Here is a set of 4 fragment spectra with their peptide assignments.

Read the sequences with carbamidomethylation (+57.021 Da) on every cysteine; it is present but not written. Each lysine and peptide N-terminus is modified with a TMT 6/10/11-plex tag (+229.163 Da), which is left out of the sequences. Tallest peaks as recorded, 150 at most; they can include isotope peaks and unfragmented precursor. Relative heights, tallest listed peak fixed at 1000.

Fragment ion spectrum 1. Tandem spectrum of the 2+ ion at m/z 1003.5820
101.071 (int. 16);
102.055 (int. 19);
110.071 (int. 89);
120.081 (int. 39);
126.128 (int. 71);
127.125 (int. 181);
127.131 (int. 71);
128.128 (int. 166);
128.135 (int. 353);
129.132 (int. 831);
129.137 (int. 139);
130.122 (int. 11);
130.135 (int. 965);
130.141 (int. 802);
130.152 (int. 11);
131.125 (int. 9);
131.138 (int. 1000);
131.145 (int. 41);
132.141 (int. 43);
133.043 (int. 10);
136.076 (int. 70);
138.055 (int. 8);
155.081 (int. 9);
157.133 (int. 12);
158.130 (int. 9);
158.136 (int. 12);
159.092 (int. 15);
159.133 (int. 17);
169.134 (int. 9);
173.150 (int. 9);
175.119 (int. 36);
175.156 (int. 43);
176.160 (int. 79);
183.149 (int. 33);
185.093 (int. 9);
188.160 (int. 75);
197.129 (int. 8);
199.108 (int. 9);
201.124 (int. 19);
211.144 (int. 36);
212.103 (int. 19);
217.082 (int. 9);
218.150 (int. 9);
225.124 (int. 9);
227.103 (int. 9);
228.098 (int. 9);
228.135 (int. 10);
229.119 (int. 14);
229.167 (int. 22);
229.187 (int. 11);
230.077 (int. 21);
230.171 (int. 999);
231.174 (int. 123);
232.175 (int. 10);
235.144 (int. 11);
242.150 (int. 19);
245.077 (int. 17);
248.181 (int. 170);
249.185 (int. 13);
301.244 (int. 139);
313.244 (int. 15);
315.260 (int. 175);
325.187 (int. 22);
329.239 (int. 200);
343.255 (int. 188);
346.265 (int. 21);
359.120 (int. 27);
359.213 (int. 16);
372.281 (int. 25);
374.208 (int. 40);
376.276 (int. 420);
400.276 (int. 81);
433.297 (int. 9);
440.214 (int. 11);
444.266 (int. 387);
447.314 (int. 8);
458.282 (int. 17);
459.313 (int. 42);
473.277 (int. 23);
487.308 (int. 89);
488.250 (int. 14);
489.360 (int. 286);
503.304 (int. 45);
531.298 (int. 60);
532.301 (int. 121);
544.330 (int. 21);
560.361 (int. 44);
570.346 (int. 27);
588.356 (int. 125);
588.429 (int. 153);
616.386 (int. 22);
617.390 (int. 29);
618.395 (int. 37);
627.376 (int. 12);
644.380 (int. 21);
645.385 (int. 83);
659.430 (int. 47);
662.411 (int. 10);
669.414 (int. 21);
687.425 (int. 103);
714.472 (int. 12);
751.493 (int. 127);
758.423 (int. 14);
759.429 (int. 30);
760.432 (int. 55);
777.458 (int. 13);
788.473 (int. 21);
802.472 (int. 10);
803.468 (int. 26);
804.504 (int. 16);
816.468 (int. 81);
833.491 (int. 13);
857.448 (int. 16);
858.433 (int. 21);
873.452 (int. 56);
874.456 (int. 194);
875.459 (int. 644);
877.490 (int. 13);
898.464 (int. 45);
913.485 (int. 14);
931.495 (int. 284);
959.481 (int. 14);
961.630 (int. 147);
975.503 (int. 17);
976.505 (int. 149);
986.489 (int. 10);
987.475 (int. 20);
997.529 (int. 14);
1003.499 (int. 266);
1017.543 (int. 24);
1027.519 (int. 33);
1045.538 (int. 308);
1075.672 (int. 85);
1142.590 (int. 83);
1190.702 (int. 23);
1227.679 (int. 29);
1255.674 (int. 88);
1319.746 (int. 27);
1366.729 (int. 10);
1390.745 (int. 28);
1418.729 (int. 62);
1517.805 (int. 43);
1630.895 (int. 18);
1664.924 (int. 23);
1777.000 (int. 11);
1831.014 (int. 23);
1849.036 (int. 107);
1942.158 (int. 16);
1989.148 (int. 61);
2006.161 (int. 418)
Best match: IGSTVEDNPLYVLK
Probability: 99%
From protein: Mast cell carboxypeptidase A (CPA3, P15088)
Residues: 145-158
Order not shown by the fragments: none
Labelled peaks:
131.14 reporter ion
230.17 intact tag
130.14 reporter ion
129.13 reporter ion
130.14 reporter ion
376.28 y1
2006.16 prec
128.14 reporter ion
1045.54 b8
489.36 y2
931.50 b7
343.26 b1
127.13 reporter ion
315.26 a1
128.13 reporter ion
588.43 y3
961.63 y6
129.14 reporter ion
751.49 y4
588.36 b4
231.17 intact tag 13C
687.43 b5
487.31 b3
1255.67 b10
1075.67 y7
1142.59 b9
816.47 b6
400.28 b2
127.13 reporter ion
126.13 reporter ion
136.08 imm. Y
1418.73 b11
760.43 y11^2+
659.43 a5
560.36 a4
1517.81 b12
132.14 reporter ion 13C
459.31 a3
131.15 reporter ion
374.21 PLY internal
1027.52 b8-H2O
1227.68 a10
1390.75 a11
570.35 b4-H2O
359.12 EDN internal
1319.75 y9
372.28 a2
1017.54 a8
1190.70 y8
473.28 PLYV internal
325.19 NPL internal
788.47 a6
669.41 b5-H2O
102.06 imm. E
1630.90 b13
488.25 NPLY internal
913.49 b7-H2O
440.21 DNPL internal
232.18 intact tag 13C2

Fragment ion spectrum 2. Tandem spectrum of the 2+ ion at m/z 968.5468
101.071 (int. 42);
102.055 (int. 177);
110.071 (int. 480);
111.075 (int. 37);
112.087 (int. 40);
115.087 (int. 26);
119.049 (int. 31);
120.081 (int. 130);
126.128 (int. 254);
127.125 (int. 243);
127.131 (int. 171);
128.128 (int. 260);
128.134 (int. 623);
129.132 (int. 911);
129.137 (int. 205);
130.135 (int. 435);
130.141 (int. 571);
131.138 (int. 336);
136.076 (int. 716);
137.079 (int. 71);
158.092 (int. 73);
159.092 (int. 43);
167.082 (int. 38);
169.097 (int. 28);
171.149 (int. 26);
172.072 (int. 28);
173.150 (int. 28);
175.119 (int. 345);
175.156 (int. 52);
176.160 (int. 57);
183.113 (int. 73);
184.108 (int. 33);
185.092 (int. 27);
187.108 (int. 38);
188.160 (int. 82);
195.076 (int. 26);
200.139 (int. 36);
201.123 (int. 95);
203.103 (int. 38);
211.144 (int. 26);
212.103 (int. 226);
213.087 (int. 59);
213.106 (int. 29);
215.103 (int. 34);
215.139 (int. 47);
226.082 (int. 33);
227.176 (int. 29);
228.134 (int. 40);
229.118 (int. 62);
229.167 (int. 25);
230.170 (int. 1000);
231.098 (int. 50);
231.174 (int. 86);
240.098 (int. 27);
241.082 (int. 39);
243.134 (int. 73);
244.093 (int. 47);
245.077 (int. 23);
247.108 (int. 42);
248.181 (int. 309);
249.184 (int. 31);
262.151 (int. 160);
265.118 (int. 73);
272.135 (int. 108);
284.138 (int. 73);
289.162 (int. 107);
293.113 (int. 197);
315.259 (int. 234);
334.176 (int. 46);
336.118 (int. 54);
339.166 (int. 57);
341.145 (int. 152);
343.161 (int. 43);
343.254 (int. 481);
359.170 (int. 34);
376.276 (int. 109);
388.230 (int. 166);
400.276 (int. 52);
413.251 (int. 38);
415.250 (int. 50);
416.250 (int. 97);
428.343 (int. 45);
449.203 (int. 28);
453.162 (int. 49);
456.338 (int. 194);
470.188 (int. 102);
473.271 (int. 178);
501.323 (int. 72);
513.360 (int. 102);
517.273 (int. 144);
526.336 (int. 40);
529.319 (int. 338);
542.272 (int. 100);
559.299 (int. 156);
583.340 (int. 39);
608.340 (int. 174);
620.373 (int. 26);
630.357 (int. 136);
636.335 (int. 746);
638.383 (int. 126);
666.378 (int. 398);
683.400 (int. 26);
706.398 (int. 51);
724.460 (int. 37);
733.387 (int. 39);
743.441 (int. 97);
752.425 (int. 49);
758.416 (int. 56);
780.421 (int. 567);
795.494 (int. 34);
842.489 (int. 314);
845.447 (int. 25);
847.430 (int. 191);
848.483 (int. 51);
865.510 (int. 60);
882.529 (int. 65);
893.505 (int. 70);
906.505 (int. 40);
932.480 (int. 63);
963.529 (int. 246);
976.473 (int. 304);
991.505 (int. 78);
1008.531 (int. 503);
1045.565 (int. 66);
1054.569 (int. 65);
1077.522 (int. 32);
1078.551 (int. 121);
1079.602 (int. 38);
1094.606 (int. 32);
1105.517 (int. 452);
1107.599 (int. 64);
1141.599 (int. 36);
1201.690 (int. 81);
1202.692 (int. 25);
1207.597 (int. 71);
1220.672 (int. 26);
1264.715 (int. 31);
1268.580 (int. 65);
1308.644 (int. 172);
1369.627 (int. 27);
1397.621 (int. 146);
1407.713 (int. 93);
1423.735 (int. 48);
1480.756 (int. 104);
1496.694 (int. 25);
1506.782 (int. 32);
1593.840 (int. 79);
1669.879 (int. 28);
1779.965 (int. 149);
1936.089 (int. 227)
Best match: LLGPNASPDGLIPWTR
Probability: 90%
From protein: Signal transducer and activator of transcription 1-alpha/beta (STAT1, P42224)
Residues: 526-541
Order not shown by the fragments: P4-N5, P8-D9, G10-L11, P13-T15
Labelled peaks:
230.17 intact tag
129.13 reporter ion
128.13 reporter ion
130.14 reporter ion
343.25 b1
130.14 reporter ion
175.12 y1
131.14 reporter ion
842.49 y7
128.13 reporter ion
126.13 reporter ion
127.13 reporter ion
315.26 a1
1936.09 prec
129.14 reporter ion
456.34 b2
127.13 reporter ion
559.30 y4
1480.76 y14
513.36 b3
542.27 y4-NH3
231.17 intact tag 13C
1593.84 y15
158.09 y1-NH3
1054.57 y9
882.53 b7
1423.74 y13
428.34 a2
159.09 imm. W
112.09 imm. R-NH3
724.46 b5
1141.60 y10
795.49 b6
1094.61 b9
1264.72 b11

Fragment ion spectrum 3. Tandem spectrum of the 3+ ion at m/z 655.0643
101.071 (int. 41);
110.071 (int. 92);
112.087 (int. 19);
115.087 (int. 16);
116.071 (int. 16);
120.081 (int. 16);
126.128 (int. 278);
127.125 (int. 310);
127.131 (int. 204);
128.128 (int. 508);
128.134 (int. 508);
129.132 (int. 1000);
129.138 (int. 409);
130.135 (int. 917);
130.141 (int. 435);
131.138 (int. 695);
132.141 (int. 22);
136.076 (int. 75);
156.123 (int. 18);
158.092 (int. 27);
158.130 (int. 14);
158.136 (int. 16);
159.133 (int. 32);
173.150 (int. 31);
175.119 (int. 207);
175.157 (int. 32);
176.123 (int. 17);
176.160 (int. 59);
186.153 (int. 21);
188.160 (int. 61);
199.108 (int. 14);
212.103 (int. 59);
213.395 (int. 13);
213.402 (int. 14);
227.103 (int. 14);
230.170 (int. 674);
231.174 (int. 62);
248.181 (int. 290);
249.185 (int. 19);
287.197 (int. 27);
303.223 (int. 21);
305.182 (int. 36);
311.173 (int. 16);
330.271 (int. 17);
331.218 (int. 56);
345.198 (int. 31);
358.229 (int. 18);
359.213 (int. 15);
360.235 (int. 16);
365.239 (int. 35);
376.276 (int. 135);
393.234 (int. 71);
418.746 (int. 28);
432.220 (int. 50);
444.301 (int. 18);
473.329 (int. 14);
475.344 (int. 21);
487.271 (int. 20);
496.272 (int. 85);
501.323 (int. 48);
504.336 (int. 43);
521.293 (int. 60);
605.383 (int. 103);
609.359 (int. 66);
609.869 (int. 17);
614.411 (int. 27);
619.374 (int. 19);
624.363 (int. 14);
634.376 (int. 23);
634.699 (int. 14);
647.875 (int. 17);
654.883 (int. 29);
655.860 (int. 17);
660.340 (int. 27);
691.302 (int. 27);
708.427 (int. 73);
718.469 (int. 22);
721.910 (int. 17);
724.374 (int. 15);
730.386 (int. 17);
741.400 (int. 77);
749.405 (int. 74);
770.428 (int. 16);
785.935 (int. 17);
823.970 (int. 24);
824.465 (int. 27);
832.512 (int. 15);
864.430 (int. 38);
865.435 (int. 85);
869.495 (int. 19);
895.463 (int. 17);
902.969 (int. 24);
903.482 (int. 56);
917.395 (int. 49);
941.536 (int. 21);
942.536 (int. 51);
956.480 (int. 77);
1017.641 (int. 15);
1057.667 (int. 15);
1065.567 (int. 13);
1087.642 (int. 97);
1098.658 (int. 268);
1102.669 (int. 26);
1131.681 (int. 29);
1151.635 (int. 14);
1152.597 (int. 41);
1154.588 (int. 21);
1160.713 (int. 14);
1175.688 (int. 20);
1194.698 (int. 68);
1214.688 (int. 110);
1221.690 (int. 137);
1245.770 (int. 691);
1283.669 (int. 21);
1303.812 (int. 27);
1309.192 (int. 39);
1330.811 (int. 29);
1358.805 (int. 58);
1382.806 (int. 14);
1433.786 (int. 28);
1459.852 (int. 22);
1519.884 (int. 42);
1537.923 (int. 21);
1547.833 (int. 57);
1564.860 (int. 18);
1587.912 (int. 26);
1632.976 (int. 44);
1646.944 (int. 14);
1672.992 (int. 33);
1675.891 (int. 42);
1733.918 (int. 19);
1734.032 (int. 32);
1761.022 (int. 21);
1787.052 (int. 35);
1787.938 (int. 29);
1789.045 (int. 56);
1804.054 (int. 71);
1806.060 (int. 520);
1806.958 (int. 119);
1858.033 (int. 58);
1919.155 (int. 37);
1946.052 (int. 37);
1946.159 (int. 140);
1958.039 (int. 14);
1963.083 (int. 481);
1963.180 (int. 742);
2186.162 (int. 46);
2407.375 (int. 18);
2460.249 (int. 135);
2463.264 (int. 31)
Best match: TLSEKNNITQK
Probability: 90%
From protein: DNA-dependent protein kinase catalytic subunit (PRKDC, P78527)
Residues: 2825-2835
Order not shown by the fragments: S3-E4
Labelled peaks:
129.13 reporter ion
130.14 reporter ion
1963.18 prec
131.14 reporter ion
230.17 intact tag
128.13 reporter ion
128.13 reporter ion
130.14 reporter ion
129.14 reporter ion
127.13 reporter ion
126.13 reporter ion
127.13 reporter ion
376.28 y1
605.38 y3
231.17 intact tag 13C
1358.81 b8
331.22 b1
1632.98 y10
504.34 y2
1519.88 y9
101.07 imm. Q
1131.68 b6
1330.81 a8
1303.81 y7
1587.91 b10
132.14 reporter ion 13C
1459.85 b9
718.47 y4
303.22 a1
444.30 b2
721.91 b9-NH3^2+
832.51 y5
1017.64 b5

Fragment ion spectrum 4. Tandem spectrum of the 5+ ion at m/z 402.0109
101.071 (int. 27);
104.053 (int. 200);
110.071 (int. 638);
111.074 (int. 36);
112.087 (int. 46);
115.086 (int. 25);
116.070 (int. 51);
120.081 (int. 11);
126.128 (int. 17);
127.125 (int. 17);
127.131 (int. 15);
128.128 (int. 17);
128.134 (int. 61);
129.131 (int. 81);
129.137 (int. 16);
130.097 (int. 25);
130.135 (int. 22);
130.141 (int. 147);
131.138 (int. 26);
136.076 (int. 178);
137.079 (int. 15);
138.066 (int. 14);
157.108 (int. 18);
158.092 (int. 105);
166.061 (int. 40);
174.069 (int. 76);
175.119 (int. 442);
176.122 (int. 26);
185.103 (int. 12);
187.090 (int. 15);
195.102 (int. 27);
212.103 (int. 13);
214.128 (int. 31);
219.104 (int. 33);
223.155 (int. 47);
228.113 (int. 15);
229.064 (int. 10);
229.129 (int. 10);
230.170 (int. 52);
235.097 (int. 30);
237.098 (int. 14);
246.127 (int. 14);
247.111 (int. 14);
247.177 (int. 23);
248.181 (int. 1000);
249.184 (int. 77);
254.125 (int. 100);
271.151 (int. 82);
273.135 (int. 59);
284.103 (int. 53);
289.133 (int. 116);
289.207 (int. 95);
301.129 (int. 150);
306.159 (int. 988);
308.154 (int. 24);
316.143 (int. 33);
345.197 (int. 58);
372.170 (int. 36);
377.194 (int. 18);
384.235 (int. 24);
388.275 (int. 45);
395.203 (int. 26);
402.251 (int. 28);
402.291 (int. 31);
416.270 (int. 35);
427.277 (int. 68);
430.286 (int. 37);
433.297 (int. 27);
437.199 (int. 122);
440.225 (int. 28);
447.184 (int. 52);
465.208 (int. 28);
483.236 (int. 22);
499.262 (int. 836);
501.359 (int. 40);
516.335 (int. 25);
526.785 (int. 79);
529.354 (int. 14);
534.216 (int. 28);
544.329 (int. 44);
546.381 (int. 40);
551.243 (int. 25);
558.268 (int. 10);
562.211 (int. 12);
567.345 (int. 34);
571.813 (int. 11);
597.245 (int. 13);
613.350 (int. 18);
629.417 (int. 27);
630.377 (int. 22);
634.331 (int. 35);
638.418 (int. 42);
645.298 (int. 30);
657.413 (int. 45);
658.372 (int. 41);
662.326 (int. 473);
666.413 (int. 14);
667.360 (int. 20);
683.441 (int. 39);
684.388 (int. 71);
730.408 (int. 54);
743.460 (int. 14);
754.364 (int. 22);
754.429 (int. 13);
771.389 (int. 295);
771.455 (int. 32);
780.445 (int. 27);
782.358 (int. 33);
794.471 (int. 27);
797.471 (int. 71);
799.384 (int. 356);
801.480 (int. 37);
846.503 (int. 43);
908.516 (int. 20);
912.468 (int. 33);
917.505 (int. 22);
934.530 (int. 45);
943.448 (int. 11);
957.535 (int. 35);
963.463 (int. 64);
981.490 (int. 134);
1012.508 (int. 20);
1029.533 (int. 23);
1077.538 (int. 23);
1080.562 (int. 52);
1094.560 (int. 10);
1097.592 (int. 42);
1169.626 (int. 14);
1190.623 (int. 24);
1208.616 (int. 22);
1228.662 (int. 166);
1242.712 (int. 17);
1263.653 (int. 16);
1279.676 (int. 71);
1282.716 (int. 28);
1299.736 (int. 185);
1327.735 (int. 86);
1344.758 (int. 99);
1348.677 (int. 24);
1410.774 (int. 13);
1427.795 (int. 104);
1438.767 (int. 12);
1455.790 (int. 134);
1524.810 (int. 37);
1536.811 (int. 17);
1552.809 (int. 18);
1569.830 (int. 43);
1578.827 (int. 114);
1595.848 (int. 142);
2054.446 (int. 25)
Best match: NRLDYHISVQNMMR
Probability: 99%
From protein: ATP synthase peripheral stalk subunit b, mitochondrial (ATP5PB, P24539)
Residues: 195-208
Order not shown by the fragments: N1-S8
Labelled peaks:
306.16 y2
110.07 imm. H
175.12 y1
104.05 imm. M
1299.74 a9
136.08 imm. Y
1228.66 b8
130.14 reporter ion
1455.79 b10
437.20 y3
289.13 y2-NH3
158.09 y1-NH3
1427.80 a10
1327.74 b9
129.13 reporter ion
128.13 reporter ion
230.17 intact tag
112.09 imm. R-NH3
1569.83 b11
111.07 imm. H 13C
219.10 y3^2+
534.22 y4-NH3
101.07 imm. Q
131.14 reporter ion
176.12 y1 13C
551.24 y4
130.14 reporter ion
157.11 y1-H2O
1552.81 b11-NH3
128.13 reporter ion
127.13 reporter ion
126.13 reporter ion
129.14 reporter ion
127.13 reporter ion
137.08 imm. Y 13C
1438.77 b10-NH3

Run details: The material is from Homo sapiens. Peptides were produced with trypsin as the protease. Spectra were acquired on Q Exactive HF-X. Peaks come from MaxQuant's processed lists, in which most multiply charged fragments are given as 1+.